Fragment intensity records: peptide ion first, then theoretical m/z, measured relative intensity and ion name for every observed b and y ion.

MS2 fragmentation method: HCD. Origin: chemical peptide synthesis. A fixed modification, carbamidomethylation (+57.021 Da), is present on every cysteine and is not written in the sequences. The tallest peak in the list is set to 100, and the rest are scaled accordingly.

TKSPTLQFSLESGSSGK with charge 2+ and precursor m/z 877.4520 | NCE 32
* 230.150  100 [b2]
* 719.365  90 [y14++]
* 998.479  86 [y10]
* 1437.722  75 [y14]
* 317.182  69 [b3]
* 851.411  66 [y9]
* 1126.537  62 [y11]
* 762.881  55 [y15++]
* 522.252  45 [y6]
* 1524.754  42 [y15]
* 651.294  32 [y7]
* 1239.622  29 [y12]
* 764.378  26 [y8]
* 291.166  21 [y3]
* 435.220  20 [y5]
* 1340.669  17 [y13]
* 147.113  15 [y1]
* 826.928  14 [y16++]
* 204.134  13 [y2]
* 628.366  12 [b6]
* 378.198  12 [y4]
* 756.425  10 [b7]
* 903.493  5 [b8]
* 1232.652  4 [b11]

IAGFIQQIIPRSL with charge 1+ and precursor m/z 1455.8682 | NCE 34
* 389.218  100 [b4]
* 758.420  96 [b7]
* 472.288  68 [y4]
* 242.150  58 [b3]
* 871.504  45 [b8]
* 502.302  39 [b5]
* 630.361  39 [b6]
* 1342.784  34 [y12]
* 585.372  22 [y5]
* 826.515  20 [y7]

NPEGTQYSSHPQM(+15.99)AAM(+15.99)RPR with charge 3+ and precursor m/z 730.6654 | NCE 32
* 925.425  100 [y16++]
* 782.361  57 [y13++]
* 700.830  45 [y12++]
* 212.103  42 [b2]
* 846.391  38 [y14++]
* 989.947  33 [y17++]
* 545.268  28 [y9++]
* 896.914  28 [y15++]
* 657.314  22 [y11++]
* 341.146  19 [b3]
* 398.167  7 [b4]
* 499.215  7 [b5]
* 272.172  7 [y2]
* 613.798  6 [y10++]
* 175.119  3 [y1]

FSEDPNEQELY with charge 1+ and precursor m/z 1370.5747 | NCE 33
* 479.177  100 [b4]
* 819.316  70 [b7]
* 235.108  49 [b2]
* 892.405  40 [y7]
* 690.273  35 [b6]
* 947.374  28 [b8]
* 1076.417  26 [b9]
* 576.230  17 [b5]
* 364.150  13 [b3]
* 182.081  13 [y1]
* 295.165  8 [y2]

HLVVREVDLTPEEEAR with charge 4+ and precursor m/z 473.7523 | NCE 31
* 474.767  100 [b8++]
* 365.672  50 [y6++]
* 730.337  46 [y6]
* 531.309  43 [b9++]
* 504.241  38 [y4]
* 633.284  31 [y5]
* 251.150  26 [b2]
* 581.833  18 [b10++]
* 246.156  16 [y2]
* 375.199  14 [y3]
* 948.526  13 [b8]
* 175.119  10 [y1]
* 1061.610  5 [b9]
* 417.253  4 [b7++]
* 388.224  3 [b10+++]
* 367.719  2 [b6++]
* 350.219  2 [b3]

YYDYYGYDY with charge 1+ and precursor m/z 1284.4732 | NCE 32
* 442.161  100 [b3]
* 327.134  38 [b2]
* 297.108  11 [y2]
* 605.224  5 [b4]
* 182.081  3 [y1]
* 680.256  1 [y5]
* 825.309  1 [b6]
* 517.193  1 [y4]
* 460.171  1 [y3]

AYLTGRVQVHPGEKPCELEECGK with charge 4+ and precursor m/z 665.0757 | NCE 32
* 766.840  100 [y13++]
* 808.398  48 [y21+++]
* 770.704  46 [y20+++]
* 235.108  38 [b2]
* 445.248  35 [b8++]
* 988.557  33 [b9]
* 1121.460  32 [y9]
* 147.113  20 [y1]
* 204.134  19 [y2]
* 735.334  18 [y6]
* 889.489  17 [b8]
* 511.562  17 [y13+++]
* 622.250  17 [y5]
* 561.234  17 [y9++]
* 1125.616  14 [b10]
* 364.165  13 [y3]
* 737.021  12 [y19+++]
* 493.208  11 [y4]
* 563.312  11 [b10++]
* 718.313  10 [y12++]
* 864.377  10 [y7]
* 557.248  9 [y14+++]

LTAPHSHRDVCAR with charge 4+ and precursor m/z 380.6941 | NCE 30
* 617.797  100 [y10++]
* 500.741  77 [y8++]
* 569.270  69 [y9++]
* 412.200  64 [y10+++]
* 379.849  47 [y9+++]
* 457.225  18 [y7++]
* 505.255  10 [y4]
* 175.119  7 [y1]
* 620.282  6 [y5]
* 435.879  5 [y11+++]
* 469.562  4 [y12+++]
* 215.139  2 [b2]
* 388.695  2 [y6++]
* 653.315  2 [y11++]
* 246.156  1 [y2]

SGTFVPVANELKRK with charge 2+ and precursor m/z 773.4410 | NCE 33
* 1054.637  100 [y9]
* 527.822  25 [y9++]
* 393.177  15 [b4]
* 147.113  15 [y1]
* 246.108  15 [b3]
* 858.516  8 [y7]
* 492.245  6 [b5]
* 1153.705  6 [y10]
* 577.356  5 [y10++]
* 957.584  3 [y8]
* 787.478  3 [y6]
* 544.393  2 [y4]
* 429.761  2 [y7++]
* 303.214  2 [y2]
* 1300.774  1 [y11]
* 431.309  1 [y3]
* 673.436  1 [y5]
* 650.890  1 [y11++]
* 479.296  1 [y8++]

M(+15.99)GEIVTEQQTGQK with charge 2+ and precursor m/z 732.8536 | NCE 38
* 334.107  100 [b3]
* 205.064  81 [b2]
* 433.241  31 [y4]
* 919.448  22 [y8]
* 332.193  17 [y3]
* 1018.516  13 [y9]
* 447.191  10 [b4]
* 147.113  10 [y1]
* 561.299  8 [y5]
* 818.400  7 [y7]
* 689.358  7 [y6]
* 1131.600  6 [y10]
* 275.171  4 [y2]
* 1260.643  1 [y11]

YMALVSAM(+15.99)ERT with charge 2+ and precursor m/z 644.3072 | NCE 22
* 710.314  100 [y6]
* 993.503  69 [y9]
* 809.382  65 [y7]
* 366.148  43 [b3]
* 295.111  32 [b2]
* 922.466  28 [y8]
* 479.232  27 [b4]
* 578.301  24 [b5]
* 623.282  16 [y5]
* 584.778  12 [b10++]
* 552.245  6 [y4]
* 405.195  5 [y7++]
* 405.209  5 [y3]
* 120.066  3 [y1]